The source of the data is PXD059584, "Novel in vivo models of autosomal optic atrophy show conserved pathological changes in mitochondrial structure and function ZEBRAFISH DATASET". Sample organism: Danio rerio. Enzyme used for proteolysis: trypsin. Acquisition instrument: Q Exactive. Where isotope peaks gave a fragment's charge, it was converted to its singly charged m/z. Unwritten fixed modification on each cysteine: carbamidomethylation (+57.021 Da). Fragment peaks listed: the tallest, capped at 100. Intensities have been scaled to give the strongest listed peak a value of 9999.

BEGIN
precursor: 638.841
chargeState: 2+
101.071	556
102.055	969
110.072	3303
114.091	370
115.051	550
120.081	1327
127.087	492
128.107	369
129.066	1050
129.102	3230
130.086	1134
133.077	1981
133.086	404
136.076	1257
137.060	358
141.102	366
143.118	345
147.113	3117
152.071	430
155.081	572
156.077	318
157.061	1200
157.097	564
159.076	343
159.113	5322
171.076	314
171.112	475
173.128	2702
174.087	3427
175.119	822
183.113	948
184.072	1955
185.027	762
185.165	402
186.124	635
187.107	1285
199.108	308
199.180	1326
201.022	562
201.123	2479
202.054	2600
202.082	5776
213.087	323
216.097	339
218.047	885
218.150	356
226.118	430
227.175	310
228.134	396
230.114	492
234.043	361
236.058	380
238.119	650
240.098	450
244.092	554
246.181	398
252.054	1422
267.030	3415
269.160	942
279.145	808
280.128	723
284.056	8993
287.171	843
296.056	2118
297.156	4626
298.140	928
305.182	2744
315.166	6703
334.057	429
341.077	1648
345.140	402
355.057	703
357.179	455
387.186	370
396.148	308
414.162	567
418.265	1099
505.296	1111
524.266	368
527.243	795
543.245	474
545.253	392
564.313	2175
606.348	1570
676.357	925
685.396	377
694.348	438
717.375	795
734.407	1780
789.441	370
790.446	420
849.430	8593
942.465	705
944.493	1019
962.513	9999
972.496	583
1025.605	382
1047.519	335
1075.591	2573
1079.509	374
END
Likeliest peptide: NSIIDQTSLSAK
Reliability: secure
Runners-up: none close
Modifications: none; Intensity explained: 51%; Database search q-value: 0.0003; Protein match: Uncharacterized protein tnxba isoform X1 (tnxba, A0AC58HJB9); Location: 1007-1018; Organism: Danio rerio
Assignments:
101.071 → imm Q
129.102 → y1-18
130.086 → y1-17
147.113 → y1
159.076 → internal-SA
174.087 → a2
184.072 → b2-18
199.180 → internal-II-28
201.123 → y2-17
202.082 → b2
216.097 → internal-DQ-28
218.150 → y2
227.175 → internal-II
230.114 → internal-QT
244.092 → internal-DQ
287.171 → a3
297.156 → b3-18
298.140 → b3-17
305.182 → y3
315.166 → b3
345.140 → internal-DQT
357.179 → internal-IDQ
418.265 → y4
505.296 → y5
606.348 → y6
717.375 → y7-17
734.407 → y7
849.430 → y8
944.493 → y9-18
962.513 → y9
972.496 → b9
1075.591 → y10